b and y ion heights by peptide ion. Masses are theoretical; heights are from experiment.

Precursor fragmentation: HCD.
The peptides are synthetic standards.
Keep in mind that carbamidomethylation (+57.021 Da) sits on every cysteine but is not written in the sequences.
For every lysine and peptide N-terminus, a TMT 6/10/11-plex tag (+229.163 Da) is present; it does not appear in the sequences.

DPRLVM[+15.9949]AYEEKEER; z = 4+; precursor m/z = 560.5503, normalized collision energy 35
[175.119, 90] "y1"; [299.679, 10] "b3++"
[304.162, 100] "y2"; [345.197, 1000] "b1"
[395.735, 30] "y4++"; [460.256, 30] "y5++"
[606.309, 20] "y7++"; [632.335, 400] "y13+++"
[641.827, 30] "y8++"; [646.013, 20] "b12+++"

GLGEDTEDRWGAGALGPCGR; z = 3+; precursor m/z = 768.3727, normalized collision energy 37
[175.119, 250] "y1"; [232.140, 100] "y2"
[245.116, 20] "y4++"; [287.192, 200] "b1"
[400.276, 170] "b2"; [457.297, 80] "b3"
[489.224, 160] "y4"; [546.245, 330] "y5"
[586.340, 190] "b4"; [601.796, 260] "b9++"
[629.317, 1000] "y12++"; [659.329, 160] "y6"
[686.831, 520] "y13++"; [701.367, 710] "b5"
[723.347, 70] "b11++"; [730.366, 70] "y7"
[751.352, 40] "y14++"; [758.865, 50] "b12++"
[787.388, 450] "y8"; [801.876, 920] "y15++"
[822.894, 360] "b14++"; [858.425, 140] "y9"
[859.389, 150] "y16++"; [879.436, 170] "b15++"
[907.947, 290] "b16++"; [915.447, 390] "y10"
[931.457, 180] "b7"; [952.421, 90] "y18++"
[1008.963, 50] "y19++"; [1036.489, 30] "b18++"
[1046.484, 220] "b8"; [1065.000, 110] "b19++"
[1101.526, 270] "y11"

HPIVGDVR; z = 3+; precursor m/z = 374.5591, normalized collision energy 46
[175.119, 660] "y1"; [184.118, 100] "b1++"
[232.645, 10] "b2++"; [274.187, 1000] "y2"
[367.229, 850] "b1"; [446.236, 30] "y4"
[464.282, 20] "b2"; [545.304, 40] "y5"
[658.388, 20] "y6"